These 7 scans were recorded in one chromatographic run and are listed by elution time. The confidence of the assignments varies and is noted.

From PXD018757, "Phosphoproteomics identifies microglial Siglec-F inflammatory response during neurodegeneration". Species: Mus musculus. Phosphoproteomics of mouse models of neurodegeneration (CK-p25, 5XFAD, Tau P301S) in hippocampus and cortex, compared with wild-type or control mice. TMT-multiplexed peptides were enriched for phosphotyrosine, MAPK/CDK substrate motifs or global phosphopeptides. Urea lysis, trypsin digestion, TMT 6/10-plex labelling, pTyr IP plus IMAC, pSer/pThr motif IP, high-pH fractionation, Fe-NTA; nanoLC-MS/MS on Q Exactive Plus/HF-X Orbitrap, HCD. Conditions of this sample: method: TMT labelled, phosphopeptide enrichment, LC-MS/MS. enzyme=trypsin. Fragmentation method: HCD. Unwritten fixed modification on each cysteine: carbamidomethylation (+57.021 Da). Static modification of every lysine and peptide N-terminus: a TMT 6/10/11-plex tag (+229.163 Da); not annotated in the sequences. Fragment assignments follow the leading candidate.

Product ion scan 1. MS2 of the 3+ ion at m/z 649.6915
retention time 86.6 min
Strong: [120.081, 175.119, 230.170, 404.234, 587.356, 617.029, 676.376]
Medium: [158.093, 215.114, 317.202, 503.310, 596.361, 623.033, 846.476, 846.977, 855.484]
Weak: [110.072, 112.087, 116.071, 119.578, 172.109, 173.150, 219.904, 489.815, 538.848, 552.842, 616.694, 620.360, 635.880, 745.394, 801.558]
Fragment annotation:
- 175.119: y1 +R
- 676.376: y6
- 317.202: b1 +S
- 404.234: b2 +S
- 503.310: b5++ +PFK
- 552.842: b6++ +V
- 158.093: y1-NH3
- 215.114: y2-NH3
- 745.394: y7-H3PO4
- 587.356: b7-H3PO4++
- 635.880: b8-H3PO4++
- 617.029: parent-H3PO4+++
- 112.087: immonium R-NH3
- 120.081: immonium F
- 230.170: cleaved tag
Candidate sequences:
1) SSPFKVS(ph)PLSFGR | 0.99
Formula: C81[13C]8H142N19[15N]2O25P

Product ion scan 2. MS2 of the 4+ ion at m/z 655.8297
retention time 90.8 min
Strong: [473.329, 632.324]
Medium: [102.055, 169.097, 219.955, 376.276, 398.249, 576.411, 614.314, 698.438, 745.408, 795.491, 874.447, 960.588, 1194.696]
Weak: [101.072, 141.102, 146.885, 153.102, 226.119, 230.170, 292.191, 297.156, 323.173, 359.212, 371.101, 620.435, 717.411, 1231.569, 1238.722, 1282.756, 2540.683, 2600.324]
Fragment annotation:
- 376.276: y1 +K
- 473.329: y2 +P
- 698.438: y4 +PQ
- 795.491: y5 +P
- 398.249: y5++
- 359.212: b1 +E
- 632.324: b3 +WS
- 745.408: b4 +L
- 874.447: b5 +E
- 614.314: b3-H2O
- 717.411: a4
- 141.102: int(PA-CO)
- 169.097: int(PA)
- 226.119: int(PQ)
- 297.156: int(PAQ)
- 323.173: int(PPQ)
- 101.072: immonium Q
- 102.055: immonium E
- 230.170: cleaved tag
Candidate sequences:
1) EWSLESS(ph)PAQNWTPPQPK | 0.65
2) EWSLES(ph)SPAQNWTPPQPK | 0.15
3) EWSLESSPAQNWT(ph)PPQPK | 0.10

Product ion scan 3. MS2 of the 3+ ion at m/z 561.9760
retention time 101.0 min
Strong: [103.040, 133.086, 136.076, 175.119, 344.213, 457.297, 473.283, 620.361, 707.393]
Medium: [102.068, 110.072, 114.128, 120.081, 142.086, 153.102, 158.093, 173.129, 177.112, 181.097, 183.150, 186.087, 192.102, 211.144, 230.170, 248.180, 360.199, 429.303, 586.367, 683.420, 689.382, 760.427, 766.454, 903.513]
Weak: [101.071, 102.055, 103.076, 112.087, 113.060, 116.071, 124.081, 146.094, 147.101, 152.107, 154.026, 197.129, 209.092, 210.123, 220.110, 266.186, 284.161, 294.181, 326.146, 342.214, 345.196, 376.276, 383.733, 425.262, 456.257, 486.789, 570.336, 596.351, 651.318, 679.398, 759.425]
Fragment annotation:
- 175.119: y1 +R
- 360.199: y3 +GQ
- 473.283: y4 +L
- 586.367: y5 +L
- 683.420: y6 +P
- 342.214: y6++
- 344.213: b1 +N
- 457.297: b2 +I
- 620.361: b3 +Y
- 707.393: b4 +S
- 158.093: y1-NH3
- 456.257: y4-NH3
- 766.454: y7-H3PO4
- 383.733: y7-H3PO4++
- 689.382: b4-H2O
- 903.513: b6-H3PO4
- 429.303: a2
- 679.398: a4
- 183.150: int(PL-CO)
- 186.087: int(GQ)
- 211.144: int(PL)
- 101.071: immonium Q
- 112.087: immonium R-NH3
- 136.076: immonium Y
- 230.170: cleaved tag
Candidate sequences:
1) NIYSLT(ph)PLLGQR | 0.99
Formula: C70[13C]4H124N18[15N]O23P

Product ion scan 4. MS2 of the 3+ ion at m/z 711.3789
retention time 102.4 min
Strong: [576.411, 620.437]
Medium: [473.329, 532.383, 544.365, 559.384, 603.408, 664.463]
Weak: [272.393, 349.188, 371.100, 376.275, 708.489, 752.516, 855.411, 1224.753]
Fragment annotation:
- 376.275: y1 +K
- 473.329: y2 +P
- 544.365: y3 +A
- 855.411: b5
Candidate sequences:
1) SFDFEGSLS(ph)PVIAPK | 0.65
2) SFDFEGS(ph)LSPVIAPK | 0.20

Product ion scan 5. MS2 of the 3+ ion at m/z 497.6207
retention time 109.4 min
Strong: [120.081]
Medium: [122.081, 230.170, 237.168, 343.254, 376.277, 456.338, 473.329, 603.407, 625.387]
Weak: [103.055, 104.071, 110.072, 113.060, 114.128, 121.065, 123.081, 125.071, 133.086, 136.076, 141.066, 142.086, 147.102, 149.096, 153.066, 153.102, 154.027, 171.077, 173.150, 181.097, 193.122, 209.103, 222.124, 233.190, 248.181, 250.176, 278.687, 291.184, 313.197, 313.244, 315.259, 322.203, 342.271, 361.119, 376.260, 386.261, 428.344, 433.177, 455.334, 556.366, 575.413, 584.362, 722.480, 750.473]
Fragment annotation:
- 376.277: y1 +K
- 473.329: y2 +P
- 237.168: y2++
- 343.254: b1 +I
- 456.338: b2 +L
- 603.407: b3 +F
- 750.473: b4 +F
- 556.366: y3-H3PO4
- 278.687: y3-H3PO4++
- 322.203: y4-H3PO4++
- 315.259: a1
- 428.344: a2
- 575.413: a3
- 722.480: a4
- 120.081: immonium F
- 230.170: cleaved tag
Candidate sequences:
1) ILFFST(ph)PK | 0.98
Formula: C64[13C]8H114N11[15N]2O18P

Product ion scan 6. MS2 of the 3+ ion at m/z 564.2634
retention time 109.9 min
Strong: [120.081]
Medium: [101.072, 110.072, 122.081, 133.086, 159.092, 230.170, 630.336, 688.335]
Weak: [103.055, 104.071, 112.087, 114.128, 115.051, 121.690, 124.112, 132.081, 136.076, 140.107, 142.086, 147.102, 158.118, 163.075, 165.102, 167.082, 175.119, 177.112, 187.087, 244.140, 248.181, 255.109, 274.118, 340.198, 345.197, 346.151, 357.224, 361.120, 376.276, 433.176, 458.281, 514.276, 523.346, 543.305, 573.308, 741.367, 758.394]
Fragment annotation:
- 175.119: y1 +R
- 345.197: b1 +D
- 458.281: b2 +L
- 573.308: b3 +D
- 688.335: b4 +D
- 244.140: y2-H3PO4
- 357.224: y3-H3PO4
- 543.305: y4-H3PO4
- 630.336: y5-H3PO4
- 758.394: y6-H3PO4
- 274.118: int(SW)
- 101.072: immonium Q
- 112.087: immonium R-NH3
- 120.081: immonium F
- 159.092: immonium W
- 230.170: cleaved tag
Candidate sequences:
1) DLDDFQSWLS(ph)R | 0.99
Formula: C69[13C]4H109N17[15N]O26P

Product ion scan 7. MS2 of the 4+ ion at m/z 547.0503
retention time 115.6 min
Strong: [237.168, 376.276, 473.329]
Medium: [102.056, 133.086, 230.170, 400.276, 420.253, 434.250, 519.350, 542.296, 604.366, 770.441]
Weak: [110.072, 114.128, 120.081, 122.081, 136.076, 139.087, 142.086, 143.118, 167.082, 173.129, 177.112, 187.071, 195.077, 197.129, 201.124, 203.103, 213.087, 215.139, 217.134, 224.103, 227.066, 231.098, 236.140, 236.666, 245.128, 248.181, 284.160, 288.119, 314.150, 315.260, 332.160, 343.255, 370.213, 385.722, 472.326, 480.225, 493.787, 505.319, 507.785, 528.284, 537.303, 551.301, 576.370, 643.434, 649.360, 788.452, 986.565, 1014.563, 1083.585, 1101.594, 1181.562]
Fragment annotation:
- 376.276: y1 +K
- 473.329: y2 +P
- 237.168: y2++
- 643.434: y4 +GL
- 343.255: b1 +I
- 400.276: b2 +G
- 604.366: b4 +FG
- 770.441: b6-H3PO4
- 1014.563: b8-H3PO4
- 1101.594: b9-H3PO4
- 1181.562: b9-H2O
- 315.260: a1
- 519.350: a3
- 576.370: a4
- 173.129: int(SL-CO)
- 187.071: int(EG)
- 197.129: int(LT-H2O)
- 201.124: int(SL)
- 203.103: int(TE-CO)
- 213.087: int(TE-H2O)
- 215.139: int(LT)
- 217.134: int(PF-CO)
- 231.098: int(TE)
- 245.128: int(PF)
- 288.119: int(TEG)
- 314.150: int(PFS-H2O)
- 332.160: int(PFS)
- 102.056: immonium E
- 120.081: immonium F
- 230.170: cleaved tag
Candidate sequences:
1) IGFGPS(ph)PFSLTEGLPK | 0.99
Formula: C94[13C]8H160N19[15N]2O29P